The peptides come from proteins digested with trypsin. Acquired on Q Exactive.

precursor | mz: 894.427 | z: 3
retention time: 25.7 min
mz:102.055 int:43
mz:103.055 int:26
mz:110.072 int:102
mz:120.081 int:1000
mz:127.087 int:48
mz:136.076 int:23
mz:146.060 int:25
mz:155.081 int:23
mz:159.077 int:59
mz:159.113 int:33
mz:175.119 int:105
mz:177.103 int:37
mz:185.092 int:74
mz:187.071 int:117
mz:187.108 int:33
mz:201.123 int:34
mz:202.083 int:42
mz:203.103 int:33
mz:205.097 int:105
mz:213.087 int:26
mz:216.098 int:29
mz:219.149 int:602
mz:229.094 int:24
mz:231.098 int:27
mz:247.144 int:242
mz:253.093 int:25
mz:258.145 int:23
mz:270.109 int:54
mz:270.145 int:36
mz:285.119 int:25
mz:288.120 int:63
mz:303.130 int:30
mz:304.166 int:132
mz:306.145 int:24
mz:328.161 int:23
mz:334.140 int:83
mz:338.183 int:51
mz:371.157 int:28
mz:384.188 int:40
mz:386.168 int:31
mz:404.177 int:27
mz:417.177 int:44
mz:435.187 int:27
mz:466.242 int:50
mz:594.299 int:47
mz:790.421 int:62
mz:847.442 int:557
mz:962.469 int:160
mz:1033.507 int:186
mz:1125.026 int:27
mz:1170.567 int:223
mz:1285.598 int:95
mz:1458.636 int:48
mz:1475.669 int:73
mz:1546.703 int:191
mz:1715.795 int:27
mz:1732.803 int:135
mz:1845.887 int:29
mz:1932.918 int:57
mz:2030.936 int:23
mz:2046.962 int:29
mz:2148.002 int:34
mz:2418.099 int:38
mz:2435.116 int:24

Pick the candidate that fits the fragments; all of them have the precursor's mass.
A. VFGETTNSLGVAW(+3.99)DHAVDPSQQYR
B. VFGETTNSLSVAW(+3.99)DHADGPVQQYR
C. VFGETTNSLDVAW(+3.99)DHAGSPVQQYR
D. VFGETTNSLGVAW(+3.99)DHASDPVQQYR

Candidate B: VFGETTNSLSVAW(+3.99)DHADGPVQQYR. Matched b and y ions by option: 13 for A, 21 for B, 14 for C and 14 for D.

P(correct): 0.90
Marked peaks:
102.055 → immonium E
110.072 → immonium H
120.081 → immonium F
127.087 → int(GP-28)
136.076 → immonium Y
155.081 → int(GP)
159.077 → int(GE-28)
159.113 → int(SV-28)
175.119 → y(1)
177.103 → int(FG-28)
185.092 → int(TT-18)
187.071 → int(GE)
187.108 → int(SV)
201.123 → int(SL)
202.083 → int(NS)
203.103 → int(TT)
205.097 → int(FG)
213.087 → int(ET-18)
216.098 → int(TN)
219.149 → a(2)
231.098 → int(ET)
247.144 → b(2)
253.093 → int(DH)
258.145 → int(SVA)
270.109 → int(DGP)
285.119 → int(TNS-18)
288.120 → int(GET)
303.130 → int(TNS)
304.166 → b(3)
334.140 → int(FGE)
338.183 → y(2)
404.177 → int(TTNS)
435.187 → int(FGET)
466.242 → y(3)
594.299 → y(4)
790.421 → y(6)
847.442 → y(7)
962.469 → y(8)
1033.507 → y(9)
1125.026 → y(20)^2
1170.567 → y(10)
1285.598 → y(11)
1458.636 → y(12)-17
1475.669 → y(12)
1546.703 → y(13)
1732.803 → y(15)
1845.887 → y(16)
1932.918 → y(17)
2046.962 → y(18)
2148.002 → y(19)
2418.099 → y(22)-17
2435.116 → y(22)